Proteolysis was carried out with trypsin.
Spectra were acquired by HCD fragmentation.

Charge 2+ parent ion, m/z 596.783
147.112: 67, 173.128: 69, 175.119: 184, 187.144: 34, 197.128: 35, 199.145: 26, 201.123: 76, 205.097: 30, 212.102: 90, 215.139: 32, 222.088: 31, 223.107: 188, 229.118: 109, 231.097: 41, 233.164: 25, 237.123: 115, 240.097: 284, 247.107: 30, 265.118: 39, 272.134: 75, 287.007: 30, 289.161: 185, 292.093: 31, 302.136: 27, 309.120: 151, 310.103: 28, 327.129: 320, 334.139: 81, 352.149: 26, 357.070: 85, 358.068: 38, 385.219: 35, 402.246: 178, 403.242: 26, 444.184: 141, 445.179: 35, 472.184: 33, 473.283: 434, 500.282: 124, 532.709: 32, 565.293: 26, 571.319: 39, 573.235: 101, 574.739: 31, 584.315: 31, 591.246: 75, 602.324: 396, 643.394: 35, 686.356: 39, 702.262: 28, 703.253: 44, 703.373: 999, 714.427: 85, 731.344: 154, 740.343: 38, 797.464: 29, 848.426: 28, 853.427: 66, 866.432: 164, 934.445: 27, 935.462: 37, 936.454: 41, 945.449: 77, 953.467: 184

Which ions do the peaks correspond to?
703.37,y6
473.28,y4
602.32,y5
327.13,b3
240.10,b2
289.16,y2
953.47,y8
175.12,y1
402.25,y3
866.43,y7
309.12,b3-H2O
237.12,int. YT-CO
573.24,b5-H2O
212.10,a2
334.14,int. SYT-H2O
272.13,y2-NH3
591.25,b5
703.25,b6-NH3
231.10,int. TE
265.12,int. YT
935.46,y8-H2O
385.22,y3-NH3
472.18,b4-H2O
222.09,b2-H2O
584.32,y5-H2O
247.11,int. YT-H2O
848.43,y7-H2O
310.10,b3-NH3
302.14,int. TEA
352.15,int. SYT

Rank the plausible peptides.
[-17.0265]-QQSYTEALNR
Estimated confidence: confident, 99%
Alternatives: none

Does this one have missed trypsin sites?
It has none.